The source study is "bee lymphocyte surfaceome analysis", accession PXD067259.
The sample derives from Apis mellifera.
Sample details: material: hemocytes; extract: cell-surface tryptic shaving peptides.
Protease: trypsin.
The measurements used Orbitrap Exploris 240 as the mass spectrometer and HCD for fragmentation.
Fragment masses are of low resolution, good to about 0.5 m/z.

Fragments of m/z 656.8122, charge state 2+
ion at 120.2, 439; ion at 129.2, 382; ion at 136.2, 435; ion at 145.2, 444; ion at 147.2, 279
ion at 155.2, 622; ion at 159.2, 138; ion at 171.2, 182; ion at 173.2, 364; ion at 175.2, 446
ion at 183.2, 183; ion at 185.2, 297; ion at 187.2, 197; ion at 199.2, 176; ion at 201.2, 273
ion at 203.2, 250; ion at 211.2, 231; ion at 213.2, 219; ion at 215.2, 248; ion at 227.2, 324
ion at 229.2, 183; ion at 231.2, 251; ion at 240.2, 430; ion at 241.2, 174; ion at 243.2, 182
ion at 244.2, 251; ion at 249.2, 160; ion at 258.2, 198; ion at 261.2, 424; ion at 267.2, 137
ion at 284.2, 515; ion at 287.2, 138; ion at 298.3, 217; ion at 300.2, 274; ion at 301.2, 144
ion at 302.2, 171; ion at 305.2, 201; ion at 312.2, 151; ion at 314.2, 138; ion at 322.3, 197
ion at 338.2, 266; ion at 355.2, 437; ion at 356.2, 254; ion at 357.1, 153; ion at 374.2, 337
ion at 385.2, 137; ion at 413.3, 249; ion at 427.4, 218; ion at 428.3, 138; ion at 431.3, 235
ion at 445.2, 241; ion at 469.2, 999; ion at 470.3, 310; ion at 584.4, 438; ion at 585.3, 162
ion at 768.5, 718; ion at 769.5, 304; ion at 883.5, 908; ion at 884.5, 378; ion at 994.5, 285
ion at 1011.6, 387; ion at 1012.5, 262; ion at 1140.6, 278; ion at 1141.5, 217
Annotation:
* 120.2 = immonium F
* 145.2 = a2
* 155.2 = b2-H2O
* 173.2 = b2
* 175.2 = y1
* 284.2 = b3-H2O
* 302.2 = b3
* 305.2 = y2-NH3
* 322.3 = y2
* 413.3 = b4-NH3
* 469.2 = y3
* 470.3 = y3 M+1
* 584.4 = y4
* 585.3 = y4 M+1
* 768.5 = y6
* 769.5 = y6 M+1
* 883.5 = y7
* 884.5 = y7 M+1
* 994.5 = y8-NH3
* 1011.6 = y8
* 1012.5 = y8 M+1
* 1140.6 = y9
* 1141.5 = y9 M+1
Potential peptides:
* ATEQDIADFFR	99%
Mods: none
Bonds covered: 8 of 10
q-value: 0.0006
Organism: Apis mellifera
Residues the ladder does not order: A1-T2, I6-A7